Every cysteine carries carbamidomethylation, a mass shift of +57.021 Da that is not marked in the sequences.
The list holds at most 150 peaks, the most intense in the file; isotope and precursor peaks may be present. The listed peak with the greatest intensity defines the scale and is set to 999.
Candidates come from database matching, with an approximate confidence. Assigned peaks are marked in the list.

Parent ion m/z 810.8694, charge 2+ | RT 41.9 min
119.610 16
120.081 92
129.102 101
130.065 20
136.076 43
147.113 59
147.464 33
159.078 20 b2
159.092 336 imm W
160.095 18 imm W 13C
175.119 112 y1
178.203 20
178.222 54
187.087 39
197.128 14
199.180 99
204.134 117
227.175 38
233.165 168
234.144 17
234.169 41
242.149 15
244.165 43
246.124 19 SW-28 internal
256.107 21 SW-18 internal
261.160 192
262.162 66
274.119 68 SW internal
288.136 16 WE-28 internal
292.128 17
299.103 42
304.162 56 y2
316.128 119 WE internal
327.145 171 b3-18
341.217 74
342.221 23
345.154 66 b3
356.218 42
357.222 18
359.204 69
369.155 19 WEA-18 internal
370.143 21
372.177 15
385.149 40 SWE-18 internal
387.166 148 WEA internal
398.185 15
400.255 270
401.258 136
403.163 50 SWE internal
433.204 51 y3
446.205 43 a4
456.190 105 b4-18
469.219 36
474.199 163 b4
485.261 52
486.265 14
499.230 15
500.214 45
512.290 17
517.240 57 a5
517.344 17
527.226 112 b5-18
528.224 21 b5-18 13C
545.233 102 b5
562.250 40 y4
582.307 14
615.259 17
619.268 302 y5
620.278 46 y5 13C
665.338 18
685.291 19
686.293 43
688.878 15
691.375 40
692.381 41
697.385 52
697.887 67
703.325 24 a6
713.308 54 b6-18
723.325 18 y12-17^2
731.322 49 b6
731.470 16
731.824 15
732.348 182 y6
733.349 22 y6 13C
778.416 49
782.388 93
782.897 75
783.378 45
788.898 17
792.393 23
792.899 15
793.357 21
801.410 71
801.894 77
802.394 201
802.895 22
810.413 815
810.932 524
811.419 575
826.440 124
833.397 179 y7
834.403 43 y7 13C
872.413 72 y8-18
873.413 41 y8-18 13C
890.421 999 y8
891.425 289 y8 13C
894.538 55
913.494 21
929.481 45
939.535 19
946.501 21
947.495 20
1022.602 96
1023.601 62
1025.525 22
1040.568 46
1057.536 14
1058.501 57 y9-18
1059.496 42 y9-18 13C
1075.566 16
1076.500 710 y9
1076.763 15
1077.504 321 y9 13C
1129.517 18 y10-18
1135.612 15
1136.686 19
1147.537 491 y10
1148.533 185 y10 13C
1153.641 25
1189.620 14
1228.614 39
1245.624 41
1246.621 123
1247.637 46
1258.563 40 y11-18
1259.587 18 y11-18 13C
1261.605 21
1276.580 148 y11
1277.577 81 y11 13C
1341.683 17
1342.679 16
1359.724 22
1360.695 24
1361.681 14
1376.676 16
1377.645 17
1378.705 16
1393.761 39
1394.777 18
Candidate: ASWEAWGTLGEEER
Confidence in the match: 99%
Molecular formula: C71H101N19O25; Calculated monoisotopic mass: 1619.7216 Da; Precursor mass error: +1.6 ppm; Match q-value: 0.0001

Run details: Synthetic tryptic peptides representing human proteins were made in pools of about 1,000 peptides and measured by LC-MS/MS. Runs differ by peptide pool and by fragmentation method (HCD, CID, ETD, EThCD), to build a spectral library for deep-learning spectrum prediction. Experimental condition: run type: standard; material: synthetic tryptic peptide pool. Mass spectrometer Orbitrap Fusion ETD, fragmentation HCD. Source: synthetic peptides.